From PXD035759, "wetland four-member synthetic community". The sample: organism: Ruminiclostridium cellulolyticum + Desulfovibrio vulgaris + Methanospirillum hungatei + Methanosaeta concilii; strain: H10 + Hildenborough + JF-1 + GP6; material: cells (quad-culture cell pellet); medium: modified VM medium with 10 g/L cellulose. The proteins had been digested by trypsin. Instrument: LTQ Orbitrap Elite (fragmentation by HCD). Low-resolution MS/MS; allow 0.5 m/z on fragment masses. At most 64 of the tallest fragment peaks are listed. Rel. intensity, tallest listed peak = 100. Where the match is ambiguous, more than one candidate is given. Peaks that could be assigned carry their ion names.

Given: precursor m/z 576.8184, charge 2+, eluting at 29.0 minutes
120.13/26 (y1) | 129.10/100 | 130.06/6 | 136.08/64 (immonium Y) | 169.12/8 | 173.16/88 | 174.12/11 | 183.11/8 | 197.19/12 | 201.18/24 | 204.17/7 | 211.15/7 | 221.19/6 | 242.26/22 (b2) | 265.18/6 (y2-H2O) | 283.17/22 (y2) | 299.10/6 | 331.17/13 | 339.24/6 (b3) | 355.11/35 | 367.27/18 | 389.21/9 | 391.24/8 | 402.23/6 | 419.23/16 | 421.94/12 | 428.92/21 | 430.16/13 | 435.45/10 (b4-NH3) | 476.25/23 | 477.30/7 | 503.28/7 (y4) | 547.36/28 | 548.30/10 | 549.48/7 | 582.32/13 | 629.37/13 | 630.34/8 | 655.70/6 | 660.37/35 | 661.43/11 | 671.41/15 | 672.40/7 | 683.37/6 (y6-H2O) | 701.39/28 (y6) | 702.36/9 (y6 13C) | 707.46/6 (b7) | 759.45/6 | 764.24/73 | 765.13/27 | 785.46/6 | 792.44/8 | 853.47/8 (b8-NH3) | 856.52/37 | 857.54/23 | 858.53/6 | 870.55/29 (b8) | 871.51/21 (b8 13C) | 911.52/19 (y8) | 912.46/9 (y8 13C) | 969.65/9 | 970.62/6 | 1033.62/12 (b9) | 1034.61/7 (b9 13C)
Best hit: LKPLPTGYYT, probability 0.99
PTMs: none
Chemical formula: C56H85N11O15
Calculated monoisotopic mass: 1151.6227 Da
Error: -0.4 ppm
Matched intensity: 28%
Cleavages seen: 7 of 9
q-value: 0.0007
Source protein: cellulase (Ccel_0417, B8I5Y4)
Location: 145-154
Measured neutral mass: 1151.622 Da
Specificity: one end was not made by the enzyme
Order not shown by the fragments: L1-K2, P5-T6